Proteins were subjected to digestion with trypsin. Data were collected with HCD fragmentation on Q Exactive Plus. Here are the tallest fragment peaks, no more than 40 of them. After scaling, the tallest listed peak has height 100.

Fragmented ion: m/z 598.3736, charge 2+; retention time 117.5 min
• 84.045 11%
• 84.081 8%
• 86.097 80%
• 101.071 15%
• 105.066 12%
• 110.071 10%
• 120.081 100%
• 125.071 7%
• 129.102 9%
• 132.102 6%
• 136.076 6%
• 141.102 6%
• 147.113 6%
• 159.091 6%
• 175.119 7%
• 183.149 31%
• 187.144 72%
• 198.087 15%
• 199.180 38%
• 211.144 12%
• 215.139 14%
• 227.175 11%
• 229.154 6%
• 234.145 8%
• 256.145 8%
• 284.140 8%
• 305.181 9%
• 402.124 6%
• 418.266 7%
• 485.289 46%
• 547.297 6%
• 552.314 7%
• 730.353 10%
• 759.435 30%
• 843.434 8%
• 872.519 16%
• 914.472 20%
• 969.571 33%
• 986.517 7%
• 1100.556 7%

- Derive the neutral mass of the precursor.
  Mass (neutral) 1194.733 Da, computed as (m/z − 1.00728) × 2.

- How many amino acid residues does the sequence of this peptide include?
  11 residues in total.

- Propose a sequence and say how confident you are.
  ILPLNNLLASK
Assignment confidence: 99%
Also possible: nothing close

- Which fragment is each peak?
  imm K-NH3 at 84.081 | imm L/I at 86.097 | y1-H2O at 129.102 | y1 at 147.113 | a2 at 199.180 | b2 at 227.175 | y2 at 234.145 | y3 at 305.181 | y4 at 418.266 | y9++ at 485.289 | internal PLNNL at 552.314 | y7 at 759.435 | y8 at 872.519 | y9 at 969.571

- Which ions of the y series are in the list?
  y1, y2, y3, y4, y7, y8 and y9.

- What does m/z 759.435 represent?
  Assignment for m/z 759.435: y7, i.e. the last 7 residues (NNLLASK), charge 1+.